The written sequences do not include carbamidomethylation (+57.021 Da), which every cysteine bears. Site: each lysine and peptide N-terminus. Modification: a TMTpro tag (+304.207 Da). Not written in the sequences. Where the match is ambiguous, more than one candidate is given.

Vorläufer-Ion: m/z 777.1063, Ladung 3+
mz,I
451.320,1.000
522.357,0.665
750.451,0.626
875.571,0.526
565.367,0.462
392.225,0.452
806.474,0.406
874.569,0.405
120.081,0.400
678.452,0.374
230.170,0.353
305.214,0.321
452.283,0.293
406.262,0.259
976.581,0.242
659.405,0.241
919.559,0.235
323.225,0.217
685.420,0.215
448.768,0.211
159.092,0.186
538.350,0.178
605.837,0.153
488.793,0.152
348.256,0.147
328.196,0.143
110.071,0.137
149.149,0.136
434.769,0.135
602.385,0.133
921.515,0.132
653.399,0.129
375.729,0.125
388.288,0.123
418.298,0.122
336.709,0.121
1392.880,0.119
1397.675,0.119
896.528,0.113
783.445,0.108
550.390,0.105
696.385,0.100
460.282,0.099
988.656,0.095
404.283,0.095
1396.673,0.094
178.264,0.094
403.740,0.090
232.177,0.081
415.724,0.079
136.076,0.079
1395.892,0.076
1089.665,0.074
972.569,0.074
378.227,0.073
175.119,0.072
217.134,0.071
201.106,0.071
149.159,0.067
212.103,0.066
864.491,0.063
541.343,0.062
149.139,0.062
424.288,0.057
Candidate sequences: {"VHNQIWQFSSLFSK": "very high, 99%"}
Modifications: only the fixed ones; Formula: C97[13C]14H167N23[15N]4O27; Calculated monoisotopic mass: 2328.2876 Da; Explained intensity: 31%; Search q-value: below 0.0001; Taxon: Mus musculus; Observed mass: 2328.297 Da; Order taken from the database: W6-Q7, S9-L11
Peaks accounted for: 451.320: y1 | 538.350: y2 | 685.420: y3 | 972.569: y6 | 404.283: b1 | 541.343: b2 | 328.196: b3(2+) | 783.445: b4 | 392.225: b4(2+) | 896.528: b5 | 448.768: b5(2+) | 605.837: b7(2+) | 110.071: imm(H) | 120.081: imm(F) | 159.092: imm(W) | 305.214: whole tag

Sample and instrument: Derived from Mus musculus. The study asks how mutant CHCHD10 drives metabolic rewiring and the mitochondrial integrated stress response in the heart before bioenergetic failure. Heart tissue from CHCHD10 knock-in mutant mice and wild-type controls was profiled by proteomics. Experimental condition: material: heart. Proteins were proteolysed with trypsin. The fragmentation method was HCD, and the measurements were made on Orbitrap Fusion Lumos.